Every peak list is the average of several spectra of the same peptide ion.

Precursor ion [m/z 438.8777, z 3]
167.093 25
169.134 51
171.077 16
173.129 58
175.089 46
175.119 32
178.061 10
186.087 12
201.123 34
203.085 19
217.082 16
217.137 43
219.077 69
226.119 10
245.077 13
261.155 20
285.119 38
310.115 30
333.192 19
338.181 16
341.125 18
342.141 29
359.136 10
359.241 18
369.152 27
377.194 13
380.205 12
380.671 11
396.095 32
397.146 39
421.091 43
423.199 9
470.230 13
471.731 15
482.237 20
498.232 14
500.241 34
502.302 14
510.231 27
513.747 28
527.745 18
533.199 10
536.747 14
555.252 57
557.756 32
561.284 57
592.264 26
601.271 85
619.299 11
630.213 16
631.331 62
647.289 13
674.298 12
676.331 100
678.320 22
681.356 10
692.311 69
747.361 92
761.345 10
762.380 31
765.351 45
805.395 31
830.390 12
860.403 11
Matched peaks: 285.12 is y2 +HE; 342.14 is y3 +G; 498.23 is y5 +GV; 555.25 is y6 +G; 692.31 is y7 +H; 805.40 is y8 +L; 471.73 is y9++ +H; 500.24 is y10++ +G; 557.76 is y11++ +D; 601.27 is y12++ +S; 201.12 is b2 +LS; 510.23 is b5 +DGH; 423.20 is y4-H2O; 674.30 is y7-H2O; 592.26 is y12-H2O++; 173.13 is a2; 482.24 is a5; 310.12 is internal DGH; 397.15 is internal SDGH
Peptide call: LSDGHLHGGVGHE (confident)
Molecular formula: C55H83N19O19 | Intensity explained: 36% | Source protein: Cell division ATP-binding protein FtsE (ftsE, P0A9R7) | Location: 210-222 | Species: Escherichia coli | Order not fixed by the main ion series: G9-V10, H12-E13

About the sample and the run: The sample was obtained from Escherichia coli. Precursors were fragmented using HCD.